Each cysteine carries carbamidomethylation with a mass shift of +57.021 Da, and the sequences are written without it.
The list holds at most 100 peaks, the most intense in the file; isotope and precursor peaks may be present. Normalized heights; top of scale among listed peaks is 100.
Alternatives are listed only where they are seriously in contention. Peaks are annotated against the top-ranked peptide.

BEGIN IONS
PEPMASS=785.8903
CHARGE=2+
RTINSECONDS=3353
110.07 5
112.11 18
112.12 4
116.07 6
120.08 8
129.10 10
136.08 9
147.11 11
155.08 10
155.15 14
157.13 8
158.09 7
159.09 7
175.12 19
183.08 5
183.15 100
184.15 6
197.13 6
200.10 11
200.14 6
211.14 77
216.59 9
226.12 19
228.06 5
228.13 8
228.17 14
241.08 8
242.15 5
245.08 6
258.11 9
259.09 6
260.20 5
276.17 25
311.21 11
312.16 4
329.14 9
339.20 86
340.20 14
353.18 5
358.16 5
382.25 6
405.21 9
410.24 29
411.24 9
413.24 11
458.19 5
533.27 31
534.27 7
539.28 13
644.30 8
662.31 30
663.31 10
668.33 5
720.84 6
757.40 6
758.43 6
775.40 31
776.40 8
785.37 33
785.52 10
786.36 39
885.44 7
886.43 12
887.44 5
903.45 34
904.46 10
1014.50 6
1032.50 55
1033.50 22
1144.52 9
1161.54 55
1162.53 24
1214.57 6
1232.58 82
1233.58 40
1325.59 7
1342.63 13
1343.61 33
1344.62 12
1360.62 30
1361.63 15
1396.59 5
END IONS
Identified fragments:
y1 175.12
y2 276.17
y3 405.21
y4 533.27
y5 662.31
y6 775.40
y7 903.45
y8 1032.50
y9 1161.54
y10 1232.58
y11 1360.62
b2 211.14
b3 339.20
b4 410.24
b5 539.28
b6 668.33
y1-17 158.09
y5-18 644.30
y7-18 885.44
y7-17 886.43
y8-18 1014.50
y9-17 1144.52
y10-18 1214.57
y11-18 1342.63
y11-17 1343.61
a1 112.11
a2 183.15
a3 311.21
a4 382.25
AQ internal 200.10
EE-18 internal 241.08
QL internal 242.15
EQ internal 258.11
EE internal 259.09
QAE internal 329.14
QAEE internal 458.19
a2 13C 184.15
b3 13C 340.20
y4 13C 534.27
y5 13C 663.31
y6 13C 776.40
y7 13C 904.46
y8 13C 1033.50
y9 13C 1162.53
y10 13C 1233.58
y11-17 13C 1344.62
y11 13C 1361.63
ID: [+26.0157]-LAQAEEQLEQETR
Posterior probability: 0.90
Modified residues: an acetaldehyde adduct on the N-terminus
Theoretical neutral mass: 1569.7635 Da
Mass error: +1.6 ppm
Bond coverage: 11 of 12
Order not shown by the fragments: L1-A2

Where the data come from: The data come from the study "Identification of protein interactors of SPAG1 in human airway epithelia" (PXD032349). The sample was obtained from Homo sapiens. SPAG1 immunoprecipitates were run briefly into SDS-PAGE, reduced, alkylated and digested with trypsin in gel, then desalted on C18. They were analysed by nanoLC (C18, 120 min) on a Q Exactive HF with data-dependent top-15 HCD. Digestion protease: trypsin. Instrument: Q Exactive HF, HCD.